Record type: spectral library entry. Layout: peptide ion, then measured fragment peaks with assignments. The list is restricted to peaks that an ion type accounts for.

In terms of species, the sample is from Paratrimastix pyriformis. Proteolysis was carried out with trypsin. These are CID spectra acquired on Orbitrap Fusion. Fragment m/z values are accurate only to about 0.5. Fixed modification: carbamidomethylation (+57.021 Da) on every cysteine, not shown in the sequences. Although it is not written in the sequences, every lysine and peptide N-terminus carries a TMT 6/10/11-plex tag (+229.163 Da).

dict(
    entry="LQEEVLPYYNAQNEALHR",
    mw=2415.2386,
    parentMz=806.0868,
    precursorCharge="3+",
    peak_list=[(312.3,44,"y2"),(343.3,48,"b1"),(425.3,89,"y3"),(469.8,56,"y8^2+"),(496.3,82,"y4"),(526.8,71,"y9^2+"),(608.6,136,"y10^2+"),(625.4,94,"y5"),(683.1,156,"b9^2+"),(729.3,223,"b4 or y12-H2O^2+"),(738.5,700,"y12^2+"),(739.4,323,"y6"),(740.4,131,"y6 13C"),(775.7,145,"b11^2+"),(795.1,197,"y13^2+"),(828.3,366,"b5"),(829.3,230,"b5 13C"),(850.4,56,"y7-NH3"),(867.4,163,"y7"),(868.6,65,"y7 13C"),(938.4,183,"y8"),(939.4,54,"y8 13C"),(941.6,1000,"b6"),(942.6,550,"b6 13C"),(961.2,72,"b14^2+"),(1052.5,231,"y9"),(1053.4,182,"y9 13C"),(1121.6,57,"b17^2+"),(1201.7,104,"b8"),(1202.7,88,"b8 13C"),(1215.6,84,"y10"),(1216.7,78,"y10 13C"),(1364.8,48,"b9"),(1475.8,100,"y12"),(1476.9,109,"y12 13C"),(1478.9,54,"b10")]
)
Estimated confidence: 99%

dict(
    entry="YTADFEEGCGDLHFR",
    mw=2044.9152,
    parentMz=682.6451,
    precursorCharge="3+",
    peak_list=[(230.2,127,"y3^2+"),(286.8,108,"y4^2+"),(322.3,428,"y2"),(393.3,170,"b1"),(452.7,197,"y7^2+"),(459.3,460,"y3"),(481.3,544,"y8^2+"),(494.3,166,"b2"),(543.3,111,"b7^2+"),(545.8,287,"y9^2+"),(565.3,338,"b3"),(572.1,509,"b8^2+ or y4"),(610.4,89,"y10^2+"),(744.4,822,"y6"),(745.5,92,"y6 13C"),(827.5,903,"b5 or y14^2+"),(863.0,612,"b13^2+"),(904.5,489,"y7"),(936.6,333,"b14^2+"),(956.6,926,"b6"),(961.6,1000,"y8"),(1072.5,96,"y9-H2O"),(1085.5,363,"b7"),(1090.5,310,"y9"),(1142.6,200,"b8"),(1474.7,95,"b11"),(1587.8,90,"b12")]
)
Estimated confidence: 99%

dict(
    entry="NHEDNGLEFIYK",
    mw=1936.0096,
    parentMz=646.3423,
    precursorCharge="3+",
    peak_list=[(376.3,251,"y1"),(377.2,16,"y1 13C"),(420.4,21,"b5^2+"),(448.7,210,"b6^2+"),(481.4,26,"b2"),(496.4,30,"b7-H2O^2+"),(505.3,252,"b7^2+"),(539.3,1000,"y2"),(540.3,74,"y2 13C"),(561.0,98,"b8-H2O^2+"),(569.8,1000,"b8^2+"),(610.2,44,"b3"),(634.6,235,"b9-H2O^2+ or y3-H2O"),(652.4,138,"y3"),(653.5,21,"y3 13C"),(699.9,903,"b10^2+"),(725.2,32,"b4"),(781.4,210,"b11^2+ or y4-H2O"),(799.6,216,"y4"),(839.5,29,"b5"),(896.4,21,"b6"),(928.6,99,"y5"),(1009.5,30,"b7"),(1138.6,31,"b8")]
)
Estimated confidence: 99%

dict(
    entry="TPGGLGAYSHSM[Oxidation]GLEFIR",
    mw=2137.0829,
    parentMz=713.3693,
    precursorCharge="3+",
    peak_list=[(331.3,403,"b1"),(553.3,457,"y9^2+"),(629.3,641,"b11^2+"),(655.4,297,"b5"),(678.4,309,"y11^2+"),(702.9,375,"b12^2+"),(734.4,647,"y6"),(783.4,606,"b7"),(904.4,1000,"y17^2+"),(946.6,824,"b8"),(968.5,873,"y8"),(982.6,426,"b17^2+"),(1033.5,830,"b9"),(1105.6,278,"y9")]
)
Estimated confidence: 99%